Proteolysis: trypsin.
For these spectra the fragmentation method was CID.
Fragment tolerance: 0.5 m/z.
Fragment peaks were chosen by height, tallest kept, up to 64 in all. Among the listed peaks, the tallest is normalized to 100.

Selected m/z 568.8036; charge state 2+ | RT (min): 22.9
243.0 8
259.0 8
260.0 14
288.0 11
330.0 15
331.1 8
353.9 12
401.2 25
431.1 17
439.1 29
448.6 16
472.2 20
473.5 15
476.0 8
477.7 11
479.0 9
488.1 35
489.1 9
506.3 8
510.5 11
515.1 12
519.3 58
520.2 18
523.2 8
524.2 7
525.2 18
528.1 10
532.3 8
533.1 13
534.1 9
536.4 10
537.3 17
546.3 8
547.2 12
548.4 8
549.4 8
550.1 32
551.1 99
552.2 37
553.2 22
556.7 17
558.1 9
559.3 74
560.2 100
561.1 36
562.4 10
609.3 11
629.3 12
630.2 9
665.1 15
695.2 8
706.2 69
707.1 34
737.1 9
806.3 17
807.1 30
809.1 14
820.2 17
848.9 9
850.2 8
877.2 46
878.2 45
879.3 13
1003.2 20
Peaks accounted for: 243.0 -> b2-NH3 | 260.0 -> b2 | 288.0 -> y2 | 401.2 -> y3 | 431.1 -> b4 | 439.1 -> y8++ | 472.2 -> y4 | 519.3 -> y9++ | 528.1 -> b5 | 609.3 -> y5 | 665.1 -> b6 | 706.2 -> y6 | 707.1 -> y6 13C | 820.2 -> y7 | 877.2 -> y8
Best hit: VC(cam)GNPHAIIR (confidence 99%)
PTMs: carbamidomethylation on C2; Formula: C48H81N17O13S; Calculated mass: 1135.5920 Da; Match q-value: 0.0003; Measured neutral mass: 1135.593 Da; Order not shown by the fragments: I9-R10